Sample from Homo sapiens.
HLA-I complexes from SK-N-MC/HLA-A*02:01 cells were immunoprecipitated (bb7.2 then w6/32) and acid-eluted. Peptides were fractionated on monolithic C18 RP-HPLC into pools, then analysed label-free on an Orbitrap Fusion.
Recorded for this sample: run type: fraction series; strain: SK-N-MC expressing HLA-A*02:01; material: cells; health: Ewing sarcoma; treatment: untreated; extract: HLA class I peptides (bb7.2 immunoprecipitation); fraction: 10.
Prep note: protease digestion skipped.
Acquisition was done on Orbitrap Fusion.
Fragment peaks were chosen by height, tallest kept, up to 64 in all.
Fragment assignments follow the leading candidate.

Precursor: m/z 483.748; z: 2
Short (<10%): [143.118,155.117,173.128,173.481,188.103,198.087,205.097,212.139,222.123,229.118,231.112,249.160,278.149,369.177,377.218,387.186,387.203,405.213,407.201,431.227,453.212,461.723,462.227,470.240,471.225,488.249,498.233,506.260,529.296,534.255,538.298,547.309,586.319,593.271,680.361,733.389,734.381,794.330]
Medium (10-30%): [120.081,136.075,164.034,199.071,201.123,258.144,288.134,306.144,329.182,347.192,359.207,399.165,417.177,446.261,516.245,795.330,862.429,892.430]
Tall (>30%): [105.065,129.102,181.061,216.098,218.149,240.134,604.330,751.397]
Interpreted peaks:
| m/z | ion |
|---|---|
| 218.149 | y2 |
| 347.192 | y3 |
| 446.261 | y4 |
| 547.309 | y5 |
| 604.330 | y6 |
| 751.397 | y7 |
| 216.098 | b2 |
| 201.123 | y2-NH3 |
| 329.182 | y3-H2O |
| 529.296 | y5-H2O |
| 586.319 | y6-H2O |
| 733.389 | y7-H2O |
| 862.429 | y8-NH3 |
| 431.227 | y8-H2O²⁺ |
| 198.087 | b2-H2O |
| 199.071 | b2-NH3 |
| 188.103 | a2 |
| 205.097 | internal FG |
| 229.118 | internal VE |
| 240.134 | internal EK-H2O |
| 258.144 | internal EK |
| 288.134 | internal FGT-H2O |
| 306.144 | internal FGT |
| 387.186 | internal GTVE |
| 405.213 | internal FGTV |
| 120.081 | immonium F |
Peptide call: SQFGTVEKA
Est. probability: 99%
PTMs: none
Elemental formula: C42H67N11O15
Monoisotopic mass: 965.4818 Da
Share of listed intensity explained: 57%
Backbone bonds with an ion: 6 of 8
Source protein: Heterogeneous nuclear ribonucleoprotein A0 (HNRNPA0, Q13151)
Location: 119-127
Order not shown by the fragments: S1-Q2, K8-A9